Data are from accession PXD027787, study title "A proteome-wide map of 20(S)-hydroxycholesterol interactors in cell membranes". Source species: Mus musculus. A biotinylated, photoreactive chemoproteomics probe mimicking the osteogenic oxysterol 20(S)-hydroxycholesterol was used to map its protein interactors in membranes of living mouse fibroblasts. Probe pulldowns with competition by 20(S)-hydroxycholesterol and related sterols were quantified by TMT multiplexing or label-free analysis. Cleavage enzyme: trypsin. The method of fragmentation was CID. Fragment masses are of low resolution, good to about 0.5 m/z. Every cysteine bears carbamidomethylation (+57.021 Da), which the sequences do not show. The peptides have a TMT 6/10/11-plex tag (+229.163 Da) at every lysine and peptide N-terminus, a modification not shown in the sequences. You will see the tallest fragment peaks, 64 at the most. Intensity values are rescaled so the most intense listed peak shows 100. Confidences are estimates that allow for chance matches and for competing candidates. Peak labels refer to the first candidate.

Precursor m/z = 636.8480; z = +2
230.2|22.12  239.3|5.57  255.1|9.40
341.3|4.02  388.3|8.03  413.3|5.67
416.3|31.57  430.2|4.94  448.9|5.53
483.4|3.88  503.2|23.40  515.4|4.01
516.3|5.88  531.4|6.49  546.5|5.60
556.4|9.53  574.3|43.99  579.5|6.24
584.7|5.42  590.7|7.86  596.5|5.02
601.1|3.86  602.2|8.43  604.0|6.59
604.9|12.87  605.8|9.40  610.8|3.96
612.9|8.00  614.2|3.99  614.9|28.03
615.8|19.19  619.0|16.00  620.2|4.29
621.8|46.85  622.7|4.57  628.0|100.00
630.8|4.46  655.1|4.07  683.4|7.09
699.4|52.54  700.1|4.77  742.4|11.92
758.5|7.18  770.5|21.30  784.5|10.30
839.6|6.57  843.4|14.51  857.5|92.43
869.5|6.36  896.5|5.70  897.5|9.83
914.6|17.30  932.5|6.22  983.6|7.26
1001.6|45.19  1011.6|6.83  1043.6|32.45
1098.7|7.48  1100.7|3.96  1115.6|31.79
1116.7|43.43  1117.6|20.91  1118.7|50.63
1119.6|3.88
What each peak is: y2-NH3 at 255.1, a1 at 388.3, y4-NH3 at 413.3, b1 at 416.3, y4 at 430.2, b2 at 503.2, y5 at 531.4, a3 at 546.5, b3-H2O at 556.4, b3 at 574.3, y6 at 602.2, precursor-H2O²⁺ at 628.0, y7 at 699.4, b5 at 742.4, y8 at 770.5, b6 at 843.4, y9 at 857.5, b7-H2O at 896.5, b7-NH3 at 897.5, b7 at 914.6, b8-H2O at 983.6, b8 at 1001.6, b9 at 1098.7
Sequence: WSAPATASPR
Probability: 99%
Bond coverage: 9 of 9; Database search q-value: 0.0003; Protein match: Transmembrane protein 238 (Tmem238, A9JSM3); Location: 123-132; Species: Mus musculus; Precursor neutral mass: 1271.681 Da; Order not fixed by the main ion series: none